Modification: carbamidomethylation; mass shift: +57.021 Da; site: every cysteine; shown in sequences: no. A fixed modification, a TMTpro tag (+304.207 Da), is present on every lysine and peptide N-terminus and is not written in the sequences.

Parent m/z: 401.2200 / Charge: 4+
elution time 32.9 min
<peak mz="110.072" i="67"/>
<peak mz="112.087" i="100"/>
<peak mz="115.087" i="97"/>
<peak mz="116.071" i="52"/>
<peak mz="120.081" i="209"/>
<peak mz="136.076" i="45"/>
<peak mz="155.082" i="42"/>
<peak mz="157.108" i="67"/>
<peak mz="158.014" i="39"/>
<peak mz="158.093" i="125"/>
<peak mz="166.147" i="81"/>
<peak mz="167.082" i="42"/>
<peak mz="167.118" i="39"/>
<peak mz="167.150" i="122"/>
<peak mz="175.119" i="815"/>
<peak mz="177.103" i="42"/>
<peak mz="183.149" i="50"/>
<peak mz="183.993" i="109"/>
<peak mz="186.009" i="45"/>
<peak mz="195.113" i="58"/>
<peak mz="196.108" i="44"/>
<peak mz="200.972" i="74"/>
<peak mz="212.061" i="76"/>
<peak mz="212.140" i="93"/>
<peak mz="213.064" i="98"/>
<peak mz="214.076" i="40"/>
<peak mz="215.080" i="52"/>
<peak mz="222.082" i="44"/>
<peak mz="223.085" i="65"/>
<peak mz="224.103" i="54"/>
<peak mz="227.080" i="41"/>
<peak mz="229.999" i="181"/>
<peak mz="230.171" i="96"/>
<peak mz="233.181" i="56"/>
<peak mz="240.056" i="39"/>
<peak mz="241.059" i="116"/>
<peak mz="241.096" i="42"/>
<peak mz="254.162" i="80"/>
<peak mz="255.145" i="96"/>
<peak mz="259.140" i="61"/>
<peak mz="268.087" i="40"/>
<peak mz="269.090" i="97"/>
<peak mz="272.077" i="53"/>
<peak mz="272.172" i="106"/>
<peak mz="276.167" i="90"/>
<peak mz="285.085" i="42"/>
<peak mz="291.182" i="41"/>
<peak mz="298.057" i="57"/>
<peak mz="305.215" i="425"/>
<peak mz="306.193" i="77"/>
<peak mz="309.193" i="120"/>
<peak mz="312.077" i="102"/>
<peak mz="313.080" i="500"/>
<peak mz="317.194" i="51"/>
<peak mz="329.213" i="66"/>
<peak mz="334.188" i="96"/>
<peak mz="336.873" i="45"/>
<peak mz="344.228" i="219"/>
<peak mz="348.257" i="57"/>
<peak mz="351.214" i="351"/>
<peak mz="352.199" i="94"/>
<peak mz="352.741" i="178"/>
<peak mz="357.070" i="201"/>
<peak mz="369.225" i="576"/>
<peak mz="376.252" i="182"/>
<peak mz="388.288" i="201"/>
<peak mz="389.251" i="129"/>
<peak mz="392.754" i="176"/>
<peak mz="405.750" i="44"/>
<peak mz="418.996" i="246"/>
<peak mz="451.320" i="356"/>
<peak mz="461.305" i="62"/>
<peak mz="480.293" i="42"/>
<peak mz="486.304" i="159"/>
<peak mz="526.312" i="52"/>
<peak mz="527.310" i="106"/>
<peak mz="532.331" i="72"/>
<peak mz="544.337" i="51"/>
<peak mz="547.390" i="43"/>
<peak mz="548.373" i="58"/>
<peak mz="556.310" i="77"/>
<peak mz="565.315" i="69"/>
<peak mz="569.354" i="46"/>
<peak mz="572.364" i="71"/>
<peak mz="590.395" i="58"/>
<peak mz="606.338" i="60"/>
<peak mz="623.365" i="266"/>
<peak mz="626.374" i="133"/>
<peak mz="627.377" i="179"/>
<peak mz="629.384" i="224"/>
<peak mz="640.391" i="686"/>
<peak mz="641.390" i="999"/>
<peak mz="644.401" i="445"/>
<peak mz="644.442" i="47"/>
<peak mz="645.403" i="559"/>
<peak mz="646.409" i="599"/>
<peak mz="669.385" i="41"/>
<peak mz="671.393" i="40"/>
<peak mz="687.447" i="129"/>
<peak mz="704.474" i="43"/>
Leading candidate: AFNRRS[Phospho]PLTR
How sure: good
Modifications: phosphorylation on S6
Elemental formula: C60[13C]7H114N21[15N]2O20P
Precursor mass error: -0.9 ppm
Bond coverage: 6 of 9
Protein: Zinc finger protein 460 (ZNF460, Q14592)
Protein positions: 484-493
Neutral mass: 1600.851 Da
Order not shown by the fragments: F2-R5
Peak labels:
* 112.087 = immonium R-NH3
* 120.081 = immonium F
* 157.108 = y1-H2O+
* 158.093 = y1-NH3+
* 175.119 = y1+
* 259.140 = y2-NH3+
* 276.167 = y2+
* 305.215 = whole tag
* 317.194 = b5+++
* 348.257 = a1+
* 376.252 = b1+
* 389.251 = y3+
* 486.304 = y4+

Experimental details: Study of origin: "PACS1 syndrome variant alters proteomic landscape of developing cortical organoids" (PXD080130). The sample originates from Homo sapiens. Sample details: material: cortical organoids. Digestion was done with trypsin. How were the spectra acquired? On Orbitrap Fusion Lumos, using HCD.